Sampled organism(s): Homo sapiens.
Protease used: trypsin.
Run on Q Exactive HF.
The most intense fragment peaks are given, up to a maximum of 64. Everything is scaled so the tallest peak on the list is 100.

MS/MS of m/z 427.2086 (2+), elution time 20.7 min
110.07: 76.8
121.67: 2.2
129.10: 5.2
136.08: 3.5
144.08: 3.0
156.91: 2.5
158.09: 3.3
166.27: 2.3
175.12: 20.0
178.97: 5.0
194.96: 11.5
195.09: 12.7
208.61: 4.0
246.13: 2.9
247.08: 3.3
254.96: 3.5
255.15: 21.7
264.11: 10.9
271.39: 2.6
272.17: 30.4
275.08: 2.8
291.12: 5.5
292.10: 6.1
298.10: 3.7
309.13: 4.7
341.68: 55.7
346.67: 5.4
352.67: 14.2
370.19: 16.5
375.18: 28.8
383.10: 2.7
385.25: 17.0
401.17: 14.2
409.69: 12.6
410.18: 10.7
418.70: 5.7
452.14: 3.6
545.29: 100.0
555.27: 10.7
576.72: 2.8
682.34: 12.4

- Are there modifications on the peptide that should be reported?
  Modified: yes (carbamidomethylation on C4).

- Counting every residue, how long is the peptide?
  A total of 7 residues.

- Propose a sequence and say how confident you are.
  NGHC[Carbamidomethyl]IPR (almost certain)

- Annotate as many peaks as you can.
  110.07 (imm. H), 144.08 (a2), 158.09 (y1-NH3), 175.12 (y1), 195.09 (int GH), 255.15 (y2-NH3), 272.17 (y2), 291.12 (b3-H2O), 292.10 (b3-NH3), 298.10 (int HC[Carbamidomethyl]), 309.13 (b3), 341.68 (y5^2), 370.19 (y6^2), 385.25 (y3), 418.70 (p-NH3^2), 452.14 (b4-NH3), 545.29 (y4)